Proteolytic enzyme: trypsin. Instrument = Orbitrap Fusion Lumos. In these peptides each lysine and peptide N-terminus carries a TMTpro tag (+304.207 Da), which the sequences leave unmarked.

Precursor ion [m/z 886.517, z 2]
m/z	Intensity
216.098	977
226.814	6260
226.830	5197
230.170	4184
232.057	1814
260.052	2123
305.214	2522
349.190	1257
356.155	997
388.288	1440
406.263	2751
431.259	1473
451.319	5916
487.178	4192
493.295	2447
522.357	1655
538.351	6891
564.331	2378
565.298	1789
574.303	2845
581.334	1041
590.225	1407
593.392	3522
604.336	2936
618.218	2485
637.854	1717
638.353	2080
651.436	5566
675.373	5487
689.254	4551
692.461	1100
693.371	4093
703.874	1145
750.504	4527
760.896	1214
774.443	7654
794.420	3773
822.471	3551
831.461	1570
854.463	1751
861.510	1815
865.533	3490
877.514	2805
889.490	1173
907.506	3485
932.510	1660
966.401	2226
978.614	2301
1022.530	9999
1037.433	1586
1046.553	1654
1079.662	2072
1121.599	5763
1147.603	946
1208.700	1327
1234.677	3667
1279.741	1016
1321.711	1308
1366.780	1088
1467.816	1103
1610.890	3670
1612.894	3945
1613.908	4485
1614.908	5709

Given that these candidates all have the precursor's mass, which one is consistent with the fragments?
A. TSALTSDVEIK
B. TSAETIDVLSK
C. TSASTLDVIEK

TSAETIDVLSK, labeled B. Compare the matched b and y ions: 8 for A, 20 for B and 8 for C.

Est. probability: 99%
Annotation:
m/z 305.214: intact tag
m/z 406.263: b_1
m/z 451.319: y_1
m/z 493.295: b_2
m/z 538.351: y_2
m/z 564.331: b_3
m/z 651.436: y_3
m/z 693.371: b_4
m/z 750.504: y_4
m/z 794.420: b_5
m/z 865.533: y_5
m/z 877.514: prec-H2O^2
m/z 889.490: b_6-H2O
m/z 907.506: b_6
m/z 978.614: y_6
m/z 1022.530: b_7
m/z 1079.662: y_7
m/z 1121.599: b_8
m/z 1208.700: y_8
m/z 1234.677: b_9
m/z 1279.741: y_9
m/z 1321.711: b_10
m/z 1366.780: y_10